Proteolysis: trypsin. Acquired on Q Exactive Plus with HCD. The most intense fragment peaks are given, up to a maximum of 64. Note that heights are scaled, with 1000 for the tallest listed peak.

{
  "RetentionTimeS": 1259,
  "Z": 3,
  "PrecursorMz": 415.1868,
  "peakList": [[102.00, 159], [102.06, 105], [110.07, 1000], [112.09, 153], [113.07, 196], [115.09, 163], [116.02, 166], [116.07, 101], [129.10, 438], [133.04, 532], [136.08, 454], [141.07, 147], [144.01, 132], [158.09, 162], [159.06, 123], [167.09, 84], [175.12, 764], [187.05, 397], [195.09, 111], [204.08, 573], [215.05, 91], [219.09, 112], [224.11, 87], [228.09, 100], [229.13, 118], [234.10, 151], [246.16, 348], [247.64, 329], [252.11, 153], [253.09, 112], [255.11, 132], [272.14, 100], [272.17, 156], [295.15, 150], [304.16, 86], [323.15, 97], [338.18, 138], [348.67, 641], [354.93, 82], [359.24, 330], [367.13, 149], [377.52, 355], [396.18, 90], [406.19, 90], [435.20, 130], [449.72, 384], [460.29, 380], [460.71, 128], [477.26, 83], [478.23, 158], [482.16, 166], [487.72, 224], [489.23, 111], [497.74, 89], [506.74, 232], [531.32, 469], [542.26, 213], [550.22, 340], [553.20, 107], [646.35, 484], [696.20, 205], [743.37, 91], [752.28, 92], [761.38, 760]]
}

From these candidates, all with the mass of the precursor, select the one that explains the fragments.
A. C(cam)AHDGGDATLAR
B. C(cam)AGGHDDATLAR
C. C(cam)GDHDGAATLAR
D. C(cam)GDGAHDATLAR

B - C(cam)AGGHDDATLAR.

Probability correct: 99%
Fragment assignments: [(175.12, "y1"), (246.16, "y2"), (359.24, "y3"), (460.29, "y4"), (531.32, "y5"), (646.35, "y6"), (761.38, "y7"), (449.72, "y8 2+"), (478.23, "y9 2+"), (506.74, "y10 2+"), (542.26, "y11 2+"), (158.09, "y1-NH3"), (229.13, "y2-NH3"), (743.37, "y7-H2O"), (497.74, "y10-H2O 2+"), (133.04, "a1"), (204.08, "a2"), (167.09, "int(GH-CO)"), (195.09, "int(GH)"), (252.11, "int(GGH)"), (253.09, "int(HD)"), (323.15, "int(AGGH)"), (367.13, "int(GGHD)"), (110.07, "immonium H"), (112.09, "immonium R-NH3")]